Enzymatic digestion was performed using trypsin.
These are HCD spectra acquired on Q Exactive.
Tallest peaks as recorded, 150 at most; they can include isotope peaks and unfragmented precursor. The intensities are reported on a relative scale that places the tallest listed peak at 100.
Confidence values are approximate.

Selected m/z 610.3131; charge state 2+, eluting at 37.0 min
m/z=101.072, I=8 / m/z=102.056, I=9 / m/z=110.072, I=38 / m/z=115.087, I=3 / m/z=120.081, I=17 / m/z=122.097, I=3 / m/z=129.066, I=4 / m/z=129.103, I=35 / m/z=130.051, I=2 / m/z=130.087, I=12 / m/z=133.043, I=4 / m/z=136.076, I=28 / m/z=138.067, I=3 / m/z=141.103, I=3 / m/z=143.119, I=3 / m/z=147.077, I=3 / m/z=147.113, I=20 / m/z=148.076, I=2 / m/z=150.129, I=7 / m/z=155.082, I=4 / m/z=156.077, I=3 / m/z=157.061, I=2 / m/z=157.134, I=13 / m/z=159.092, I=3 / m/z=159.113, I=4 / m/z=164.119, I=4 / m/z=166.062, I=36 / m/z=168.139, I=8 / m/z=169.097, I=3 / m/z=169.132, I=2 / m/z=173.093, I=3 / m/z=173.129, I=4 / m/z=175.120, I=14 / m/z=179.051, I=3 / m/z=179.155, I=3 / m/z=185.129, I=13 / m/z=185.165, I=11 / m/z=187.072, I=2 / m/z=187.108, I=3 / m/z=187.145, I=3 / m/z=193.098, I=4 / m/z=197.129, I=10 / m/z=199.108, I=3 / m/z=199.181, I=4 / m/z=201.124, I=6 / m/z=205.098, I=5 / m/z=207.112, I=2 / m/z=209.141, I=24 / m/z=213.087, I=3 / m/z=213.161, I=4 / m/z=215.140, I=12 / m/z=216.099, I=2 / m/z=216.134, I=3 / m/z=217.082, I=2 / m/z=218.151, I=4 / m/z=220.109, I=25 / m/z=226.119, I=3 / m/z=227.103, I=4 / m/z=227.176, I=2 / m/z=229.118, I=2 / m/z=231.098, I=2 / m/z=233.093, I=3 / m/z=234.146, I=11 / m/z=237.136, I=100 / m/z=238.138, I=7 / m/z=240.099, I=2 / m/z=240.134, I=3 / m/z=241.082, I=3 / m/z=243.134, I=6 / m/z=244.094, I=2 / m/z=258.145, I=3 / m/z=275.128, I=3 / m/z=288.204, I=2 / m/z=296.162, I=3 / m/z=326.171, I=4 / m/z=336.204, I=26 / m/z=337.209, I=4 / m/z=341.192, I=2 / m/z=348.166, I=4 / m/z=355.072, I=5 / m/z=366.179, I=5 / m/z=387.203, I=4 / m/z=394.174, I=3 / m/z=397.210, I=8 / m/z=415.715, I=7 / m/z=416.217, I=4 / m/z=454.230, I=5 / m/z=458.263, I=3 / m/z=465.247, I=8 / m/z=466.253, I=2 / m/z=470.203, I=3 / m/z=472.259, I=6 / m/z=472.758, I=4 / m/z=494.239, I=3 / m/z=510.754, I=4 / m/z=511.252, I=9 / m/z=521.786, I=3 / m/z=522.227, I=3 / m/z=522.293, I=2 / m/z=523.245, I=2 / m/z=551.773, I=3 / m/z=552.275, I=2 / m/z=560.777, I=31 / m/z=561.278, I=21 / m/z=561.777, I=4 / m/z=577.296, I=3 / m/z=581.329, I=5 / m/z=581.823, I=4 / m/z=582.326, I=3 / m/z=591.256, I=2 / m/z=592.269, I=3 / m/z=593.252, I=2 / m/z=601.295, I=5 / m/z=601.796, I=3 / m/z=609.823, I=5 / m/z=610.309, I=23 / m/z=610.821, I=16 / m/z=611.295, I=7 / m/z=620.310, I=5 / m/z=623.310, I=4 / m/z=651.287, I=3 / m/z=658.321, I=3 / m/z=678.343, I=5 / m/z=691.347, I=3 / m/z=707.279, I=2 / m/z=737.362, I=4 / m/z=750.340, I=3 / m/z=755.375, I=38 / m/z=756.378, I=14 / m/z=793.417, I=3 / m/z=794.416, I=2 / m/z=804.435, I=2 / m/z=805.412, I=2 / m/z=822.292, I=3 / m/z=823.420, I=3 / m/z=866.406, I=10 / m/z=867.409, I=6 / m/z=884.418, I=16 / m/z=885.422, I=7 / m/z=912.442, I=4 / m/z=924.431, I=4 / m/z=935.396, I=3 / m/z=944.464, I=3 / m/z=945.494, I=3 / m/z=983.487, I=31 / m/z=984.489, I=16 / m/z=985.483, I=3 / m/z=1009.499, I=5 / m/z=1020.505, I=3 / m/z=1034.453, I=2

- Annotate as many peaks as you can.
  * 102.06 = imm. E
* 110.07 = imm. H
* 120.08 = imm. F
* 129.10 = y_1-H2O
* 130.09 = y_1-NH3
* 136.08 = imm. Y
* 147.11 = y_1
* 199.11 = EP-CO internal
* 201.12 = VE-CO internal
* 205.10 = FG internal
* 209.14 = a_2
* 216.13 = y_2-H2O
* 227.10 = EP internal
* 229.12 = VE internal
* 234.15 = y_2
* 237.14 = b_2
* 238.14 = b_2 13C
* 326.17 = VEP internal
* 336.20 = b_3
* 337.21 = b_3 13C
* 348.17 = HVE-H2O internal
* 366.18 = HVE internal
* 397.21 = y_3
* 454.23 = y_4
* 465.25 = b_4
* 466.25 = b_4 13C
* 511.25 = y_5
* 551.77 = y_10-H2O^2
* 552.28 = y_10-H2O^2 13C
* 560.78 = y_10^2
* 561.28 = y_10^2 13C
* 561.78 = y_10^2 13C2
* 610.31 = p^2
* 658.32 = y_6
* 737.36 = y_7-H2O
* 755.38 = y_7
* 756.38 = y_7 13C
* 823.42 = b_8
* 866.41 = y_8-H2O
* 867.41 = y_8-H2O 13C
* 884.42 = y_8
* 885.42 = y_8 13C
* 983.49 = y_9
* 984.49 = y_9 13C

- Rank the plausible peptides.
    VHVEPFGGYSK - confident

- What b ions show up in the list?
  b2, b3, b4 and b8.

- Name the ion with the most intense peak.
  Identity of m/z 237.136: b_2 - the first 2 residues (VH), charge 1+.

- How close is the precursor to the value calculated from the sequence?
  A theoretical m/z of 610.3089 puts the error at +6.8 ppm.

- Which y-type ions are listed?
  y1, y2, y3, y4, y5, y6, y7, y8, y9 and y10.